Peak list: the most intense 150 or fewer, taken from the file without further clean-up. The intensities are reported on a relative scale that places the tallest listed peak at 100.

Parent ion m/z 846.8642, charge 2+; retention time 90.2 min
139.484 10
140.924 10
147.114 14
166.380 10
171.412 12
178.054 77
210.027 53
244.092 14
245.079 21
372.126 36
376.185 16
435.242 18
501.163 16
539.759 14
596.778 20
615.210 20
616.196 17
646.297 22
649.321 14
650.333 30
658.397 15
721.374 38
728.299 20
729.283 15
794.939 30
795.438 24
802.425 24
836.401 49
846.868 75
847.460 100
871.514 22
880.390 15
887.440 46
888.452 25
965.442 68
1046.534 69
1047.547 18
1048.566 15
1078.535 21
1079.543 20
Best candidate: C[Pyro-carbamidomethyl]LDENLEDASQC[Carbamidomethyl]KK
Match confidence: 0.70
Other candidates: none
Peak identities: [(147.114, "y1 +K"), (435.242, "y3 +C[Carbamidomethyl]K"), (650.333, "y5 +SQ"), (721.374, "y6 +A"), (836.401, "y7 +D"), (965.442, "y8 +E"), (1078.535, "y9 +L"), (539.759, "y9²⁺"), (596.778, "y10²⁺ +N"), (372.126, "b3 +C[Pyro-carbamidomethyl]LD"), (501.163, "b4 +E"), (615.210, "b5 +N"), (728.299, "b6 +L"), (846.868, "parent²⁺"), (244.092, "int. EN"), (245.079, "int. DE"), (1079.543, "y9 isotope")]

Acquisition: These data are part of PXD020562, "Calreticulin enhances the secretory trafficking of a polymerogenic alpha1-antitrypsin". The specimen is from Homo sapiens. Proteins were cut into peptides with trypsin. Fragmentation was done with HCD.